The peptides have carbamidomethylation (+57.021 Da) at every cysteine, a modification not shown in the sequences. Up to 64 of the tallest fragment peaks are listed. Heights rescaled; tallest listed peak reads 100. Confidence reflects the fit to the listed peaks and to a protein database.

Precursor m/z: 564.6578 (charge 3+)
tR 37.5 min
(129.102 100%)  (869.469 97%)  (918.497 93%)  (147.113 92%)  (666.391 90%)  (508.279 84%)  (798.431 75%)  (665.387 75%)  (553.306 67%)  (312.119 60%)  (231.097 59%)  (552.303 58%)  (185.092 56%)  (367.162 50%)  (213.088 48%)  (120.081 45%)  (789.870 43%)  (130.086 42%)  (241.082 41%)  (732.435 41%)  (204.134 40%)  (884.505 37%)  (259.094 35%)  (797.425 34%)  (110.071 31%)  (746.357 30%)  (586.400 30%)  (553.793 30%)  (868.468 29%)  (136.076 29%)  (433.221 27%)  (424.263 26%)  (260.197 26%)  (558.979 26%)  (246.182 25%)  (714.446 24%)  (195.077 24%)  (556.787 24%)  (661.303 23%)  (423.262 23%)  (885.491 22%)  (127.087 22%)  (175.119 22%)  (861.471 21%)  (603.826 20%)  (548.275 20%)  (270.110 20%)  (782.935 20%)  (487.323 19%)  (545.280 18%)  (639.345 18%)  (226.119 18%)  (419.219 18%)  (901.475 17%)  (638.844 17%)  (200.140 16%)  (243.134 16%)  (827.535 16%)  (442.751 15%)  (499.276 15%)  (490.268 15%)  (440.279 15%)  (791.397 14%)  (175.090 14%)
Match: KGWLHNELQVALVGK (confident)
Modifications: none | Elemental formula: C78H126N22O20 | Calculated mass: 1690.9519 Da | Error: -0.2 ppm | Bond coverage: 7 of 14 | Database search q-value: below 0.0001 | Precursor neutral mass: 1690.952 Da
Fragment annotation:
(129.102 100%)[y1-H2O+]  (869.469 97%)[?]  (918.497 93%)[?]  (147.113 92%)[y1+]  (666.391 90%)[?]  (508.279 84%)[?]  (798.431 75%)[?]  (665.387 75%)[?]  (553.306 67%)[?]  (312.119 60%)[?]  (231.097 59%)[?]  (552.303 58%)[?]  (185.092 56%)[?]  (367.162 50%)[?]  (213.088 48%)[?]  (120.081 45%)[?]  (789.870 43%)[?]  (130.086 42%)[y1-NH3+]  (241.082 41%)[?]  (732.435 41%)[?]  (204.134 40%)[y2+]  (884.505 37%)[?]  (259.094 35%)[?]  (797.425 34%)[?]  (110.071 31%)[Imm-H]  (746.357 30%)[?]  (586.400 30%)[y6+]  (553.793 30%)[b9++]  (868.468 29%)[?]  (136.076 29%)[?]  (433.221 27%)[b7++]  (424.263 26%)[?]  (260.197 26%)[?]  (558.979 26%)[parent-NH3+++]  (246.182 25%)[?]  (714.446 24%)[y7+]  (195.077 24%)[?]  (556.787 24%)[?]  (661.303 23%)[?]  (423.262 23%)[?]  (885.491 22%)[?]  (127.087 22%)[?]  (175.119 22%)[?]  (861.471 21%)[?]  (603.826 20%)[?]  (548.275 20%)[?]  (270.110 20%)[?]  (782.935 20%)[?]  (487.323 19%)[y5+]  (545.280 18%)[b9-NH3++]  (639.345 18%)[b11++ iso1]  (226.119 18%)[?]  (419.219 18%)[?]  (901.475 17%)[?]  (638.844 17%)[b11++]  (200.140 16%)[?]  (243.134 16%)[?]  (827.535 16%)[y8+]  (442.751 15%)[?]  (499.276 15%)[?]  (490.268 15%)[?]  (440.279 15%)[?]  (791.397 14%)[?]  (175.090 14%)[?]

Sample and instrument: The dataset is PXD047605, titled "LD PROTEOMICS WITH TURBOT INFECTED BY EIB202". Material from Scophthalmus maximus was analysed. Sample conditions: material: liver lipid droplets; time: 48 hours post-injection; treatment: PBS injection (control). The protein sample was treated with trypsin for digestion. Fragmentation was carried out by HCD, with Q Exactive HF as the instrument.